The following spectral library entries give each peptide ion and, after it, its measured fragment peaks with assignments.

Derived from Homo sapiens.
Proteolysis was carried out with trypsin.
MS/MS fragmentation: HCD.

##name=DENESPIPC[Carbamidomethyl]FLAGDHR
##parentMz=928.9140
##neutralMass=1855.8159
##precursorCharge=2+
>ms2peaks
136.076: 44
175.119: 59 (y1+)
183.149: 38
217.082: 48 (a2+)
244.092: 122 (EN internal)
245.076: 61 (b2+)
263.070: 41
312.178: 468 (y2+)
331.124: 102 (a3+)
359.123: 56 (b3+)
484.223: 45 (y4+)
488.163: 125 (b4+)
536.752: 157 (y9++)
555.264: 49 (y5+)
557.182: 53 (b5-H2O+)
575.191: 188 (b5+)
576.202: 35
641.823: 42 (y11++)
650.328: 137 (y6-H2O+)
654.234: 55 (b6-H2O+)
668.347: 42 (y6+)
672.250: 38 (b6+)
674.410: 35
684.411: 37
767.334: 46 (b7-H2O+)
785.327: 42 (b7+)
815.421: 44 (y7+)
856.492: 40
900.952: 42
920.407: 42 (p-NH3++)
945.687: 38
985.515: 41
993.651: 39
1023.179: 41
1072.501: 999 (y9+)
1185.582: 106 (y10+)
1282.627: 337 (y11+)
1369.680: 52 (y12+)
1370.675: 62 (y12+ M+1)
1371.703: 48
$$$$
Probability: 0.99

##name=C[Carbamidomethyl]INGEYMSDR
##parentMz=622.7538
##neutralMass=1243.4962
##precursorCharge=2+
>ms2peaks
110.071: 25
116.016: 16
133.043: 146 (a1+)
133.127: 15
134.110: 14
136.075: 40 (imm(Y))
137.116: 16
155.117: 58
161.037: 68
172.071: 19 (NG internal)
175.118: 132 (y1+)
183.112: 38
201.105: 51
228.116: 28
229.100: 100
246.126: 999 (a2+)
248.121: 27
257.094: 14
274.121: 135 (b2+)
301.113: 36 (NGE internal)
360.148: 15 (y3-NH3+)
365.143: 36
377.176: 70 (y3+)
388.164: 43 (b3+)
445.186: 16 (b4+)
508.216: 78 (y4+)
581.329: 51
592.320: 21
613.747: 15 (p-H2O++)
671.279: 192 (y5+)
677.360: 22
800.323: 40 (y6+)
857.342: 225 (y7+)
953.381: 26 (y8-H2O+)
954.361: 123 (y8-NH3+)
971.386: 670 (y8+)
982.363: 36
983.350: 27
1084.472: 32 (y9+)
1095.434: 40
$$$$
Probability: 0.99

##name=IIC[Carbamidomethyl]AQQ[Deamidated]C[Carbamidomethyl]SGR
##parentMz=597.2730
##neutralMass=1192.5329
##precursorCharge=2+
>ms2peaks
86.097: 927 (imm(L/I))
101.071: 30 (imm(Q))
131.118: 39
133.043: 258 (imm(C(cam)))
136.076: 62
141.066: 30
152.057: 28
158.092: 34 (y1-NH3+)
175.119: 49 (y1+)
199.180: 720 (a2+)
204.080: 142 (C[Carbamidomethyl]A-CO internal)
227.175: 215 (b2+)
232.075: 101 (C[Carbamidomethyl]A internal)
232.141: 48 (y2+)
235.144: 46
274.123: 63 (IC[Carbamidomethyl] internal)
296.196: 41
319.173: 65 (y3+)
360.131: 74 (C[Carbamidomethyl]AQ internal)
387.207: 75 (b3+)
475.187: 34 (y8-H2O++)
475.680: 35 (y8-NH3++)
479.203: 159 (y4+)
484.190: 116 (y8++)
489.178: 29 (C[Carbamidomethyl]AQQ[Deamidated] internal)
608.245: 196 (y5+)
718.296: 37 (y6-H2O+)
719.279: 78 (y6-NH3+)
736.303: 286 (y6+)
738.302: 36
800.458: 30
806.356: 35
807.341: 508 (y7+)
809.335: 58
929.502: 52
949.358: 27 (y8-H2O+)
950.352: 71 (y8-NH3+)
966.390: 49
967.372: 999 (y8+)
1080.462: 70 (y9+)
$$$$
Probability: 0.99

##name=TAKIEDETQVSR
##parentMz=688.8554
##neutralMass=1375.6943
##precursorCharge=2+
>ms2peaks
110.072: 55
115.087: 61
129.102: 999
133.128: 130
137.117: 48
145.097: 103 (a2+)
157.097: 49
173.092: 49 (b2+)
175.119: 74 (y1+)
185.093: 53
200.140: 68 (AK internal)
238.170: 100
262.151: 62 (y2+)
301.187: 148 (b3+)
312.670: 42
396.263: 54 (b4-H2O+)
414.271: 270 (b4+)
440.252: 86
513.271: 145
543.313: 48 (b5+)
590.317: 100
594.303: 56 (y10-NH3++)
602.812: 358 (y10++)
624.337: 168
638.330: 53 (y11++)
655.996: 44
656.326: 52
658.339: 43 (b6+)
666.845: 48
671.321: 207
680.861: 61
711.366: 46
719.366: 175 (y6+)
834.395: 227 (y7+)
941.442: 96
945.437: 52
963.437: 591 (y8+)
1039.419: 64
1076.522: 556 (y9+)
1204.620: 64 (y10+)
$$$$
Probability: 0.99